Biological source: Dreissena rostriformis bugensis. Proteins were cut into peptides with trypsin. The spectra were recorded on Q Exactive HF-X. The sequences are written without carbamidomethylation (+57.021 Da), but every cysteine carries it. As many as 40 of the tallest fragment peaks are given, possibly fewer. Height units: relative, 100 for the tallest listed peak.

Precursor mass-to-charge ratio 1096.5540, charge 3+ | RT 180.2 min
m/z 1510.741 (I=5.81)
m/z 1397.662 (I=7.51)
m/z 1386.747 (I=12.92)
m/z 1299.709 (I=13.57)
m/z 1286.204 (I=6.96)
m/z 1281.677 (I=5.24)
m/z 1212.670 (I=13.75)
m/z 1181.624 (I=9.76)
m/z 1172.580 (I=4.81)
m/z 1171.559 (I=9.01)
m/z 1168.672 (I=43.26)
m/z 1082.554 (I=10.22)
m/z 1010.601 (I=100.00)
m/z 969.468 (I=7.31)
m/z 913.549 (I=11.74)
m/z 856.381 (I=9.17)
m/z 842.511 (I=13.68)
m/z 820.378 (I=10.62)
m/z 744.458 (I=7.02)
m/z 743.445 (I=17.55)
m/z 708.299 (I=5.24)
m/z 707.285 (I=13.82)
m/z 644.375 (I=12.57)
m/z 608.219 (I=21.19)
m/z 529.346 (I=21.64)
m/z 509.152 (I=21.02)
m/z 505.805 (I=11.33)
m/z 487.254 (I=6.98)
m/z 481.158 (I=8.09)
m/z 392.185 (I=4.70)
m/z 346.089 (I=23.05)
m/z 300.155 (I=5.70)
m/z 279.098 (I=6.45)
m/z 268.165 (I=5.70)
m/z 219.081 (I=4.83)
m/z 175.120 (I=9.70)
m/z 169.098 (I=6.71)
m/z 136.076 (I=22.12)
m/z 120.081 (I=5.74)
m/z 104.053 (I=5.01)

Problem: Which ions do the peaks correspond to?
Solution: 175.120 [y1 +R], 529.346 [y4 +QLL], 644.375 [y5 +D], 743.445 [y6 +V], 842.511 [y7 +V], 913.549 [y8 +A], 1010.601 [y9 +P], 505.805 [y9++], 1168.672 [y11 +AS], 1299.709 [y12 +M], 1386.747 [y13 +S], 346.089 [b3 +DDD], 509.152 [b4 +Y], 608.219 [b5 +V], 707.285 [b6 +V], 820.378 [b7 +L], 1171.559 [b10 +IHT], 1397.662 [b12 +PE], 1510.741 [b13 +L], 481.158 [a4], 169.098 [internal PA], 219.081 [internal SM], 268.165 [internal PAV], 279.098 [internal DY], 392.185 [internal LYD], 104.053 [immonium M], 136.076 [immonium Y]

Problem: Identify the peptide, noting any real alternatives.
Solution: DDDYVVLIHTPELYDLSMASPAVVDQLLR
ID confidence: 0.99

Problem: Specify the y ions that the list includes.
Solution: y1, y4, y5, y6, y7, y8, y9, y11, y12 and y13.

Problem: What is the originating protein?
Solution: UspA domain-containing protein (DPMN_118414, A0A9D4JLW2, Dreissena polymorpha), residues 32 to 60.

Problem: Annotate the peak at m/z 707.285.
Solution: The ion at m/z 707.285 is b6, corresponding to the first 6 residues (DDDYVV), charge 1+.